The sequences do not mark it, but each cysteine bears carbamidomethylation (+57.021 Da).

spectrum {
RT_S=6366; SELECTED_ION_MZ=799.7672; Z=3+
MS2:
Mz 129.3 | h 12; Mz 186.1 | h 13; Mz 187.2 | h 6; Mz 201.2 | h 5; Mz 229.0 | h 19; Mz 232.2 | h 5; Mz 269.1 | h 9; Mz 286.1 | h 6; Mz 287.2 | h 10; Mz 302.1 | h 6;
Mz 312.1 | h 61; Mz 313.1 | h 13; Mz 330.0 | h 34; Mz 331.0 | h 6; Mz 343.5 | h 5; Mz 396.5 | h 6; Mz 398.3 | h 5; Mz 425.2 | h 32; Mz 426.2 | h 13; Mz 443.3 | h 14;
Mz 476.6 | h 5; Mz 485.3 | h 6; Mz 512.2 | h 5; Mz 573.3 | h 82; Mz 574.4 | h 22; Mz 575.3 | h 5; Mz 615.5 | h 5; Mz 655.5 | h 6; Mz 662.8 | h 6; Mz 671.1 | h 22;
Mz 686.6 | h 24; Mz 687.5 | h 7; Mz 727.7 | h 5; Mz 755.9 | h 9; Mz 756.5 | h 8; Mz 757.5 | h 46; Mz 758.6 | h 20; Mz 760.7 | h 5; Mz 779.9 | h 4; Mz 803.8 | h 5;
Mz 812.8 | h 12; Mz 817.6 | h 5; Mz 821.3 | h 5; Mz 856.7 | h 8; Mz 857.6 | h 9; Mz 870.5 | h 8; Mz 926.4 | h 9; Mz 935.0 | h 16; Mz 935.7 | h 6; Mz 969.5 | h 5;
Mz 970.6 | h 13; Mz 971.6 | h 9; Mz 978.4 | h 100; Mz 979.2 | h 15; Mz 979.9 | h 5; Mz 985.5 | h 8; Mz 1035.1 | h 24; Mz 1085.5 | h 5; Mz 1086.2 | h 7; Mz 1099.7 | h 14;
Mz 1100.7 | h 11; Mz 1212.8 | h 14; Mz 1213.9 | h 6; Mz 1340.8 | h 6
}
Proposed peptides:
#1 (carb)-GQTISEDLGIKLENVALPMLGR (prob. 85%)
Calculated mass: 2396.2733 Da | Error: +2.7 ppm | Matched intensity: 75% | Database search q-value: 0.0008 | Neutral mass: 2396.280 Da | Order taken from the database: G1-Q2, E6-D7, N14-V15, P18-L20, G21-R22
Ions assigned: [(232.2, "y2"), (573.3, "y5"), (287.2, "y5^2"), (686.6, "y6"), (757.5, "y7"), (970.6, "y9"), (1099.7, "y10"), (1212.8, "y11"), (1340.8, "y12"), (671.1, "y12^2"), (727.7, "y13^2"), (755.9, "y14^2"), (812.8, "y15^2"), (935.0, "y17^2"), (978.4, "y18^2"), (1035.1, "y19^2"), (1085.5, "y20^2"), (229.0, "b2"), (330.0, "b3"), (443.3, "b4"), (312.1, "b3-18"), (425.2, "b4-18"), (512.2, "b5-18"), (201.2, "a2"), (302.1, "a3"), (856.7, "y8 or b16^2"), (926.4, "b9-18 or y17-17^2"), (574.4, "y5 M+1"), (687.5, "y6 M+1"), (758.6, "y7 M+1"), (971.6, "y9 M+1"), (1100.7, "y10 M+1"), (1213.9, "y11 M+1")]

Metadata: In terms of species, the sample is from Methylorubrum extorquens PA1. Sample conditions: strain: PA1; material: bacterial cells. enzyme=trypsin. Fragmentation: HCD; instrument: Orbitrap Fusion. Fragments were measured at unit resolution, so match them within 0.5 m/z.